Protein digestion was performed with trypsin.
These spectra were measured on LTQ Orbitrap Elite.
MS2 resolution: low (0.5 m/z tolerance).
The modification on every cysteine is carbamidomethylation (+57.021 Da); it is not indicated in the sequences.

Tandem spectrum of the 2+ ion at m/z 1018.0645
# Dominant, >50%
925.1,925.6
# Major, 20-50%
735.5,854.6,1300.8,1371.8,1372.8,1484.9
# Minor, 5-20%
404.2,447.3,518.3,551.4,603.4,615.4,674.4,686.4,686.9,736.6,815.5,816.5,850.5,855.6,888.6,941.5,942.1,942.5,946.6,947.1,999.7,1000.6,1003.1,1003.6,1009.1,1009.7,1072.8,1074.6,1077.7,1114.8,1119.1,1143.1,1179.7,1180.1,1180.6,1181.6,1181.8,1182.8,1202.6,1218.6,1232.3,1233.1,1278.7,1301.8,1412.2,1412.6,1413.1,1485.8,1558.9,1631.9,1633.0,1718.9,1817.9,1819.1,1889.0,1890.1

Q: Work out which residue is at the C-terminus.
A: Lysine (K).

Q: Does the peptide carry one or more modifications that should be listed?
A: None.

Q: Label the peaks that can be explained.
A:
y4	404.2
y5 +F	551.4
y7 +AI	735.5
y8 +D	850.5
y17²⁺	925.1
b8	854.6
b10 +PY	1114.8
b12 +AD	1300.8
b13 +A	1371.8
b13²⁺	686.4
b14 +I	1484.9
b15 +F	1631.9
b16 +S	1718.9
b17 +V	1817.9
b18 +A	1889.0
precursor-H2O²⁺	1009.1
y7+i	736.6
b8+i	855.6
b12+i	1301.8
b13+i	1372.8
b14+i	1485.8
b15+i	1633.0
b17+i	1819.1
b18+i	1890.1

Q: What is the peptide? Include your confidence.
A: ADLITIARPYADAIFSVAK
Conf.: 99%
Other possibilities: nothing close

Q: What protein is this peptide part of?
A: ATP synthase subunit delta (atpH, A0A1E7YIW6), residues 2 to 20.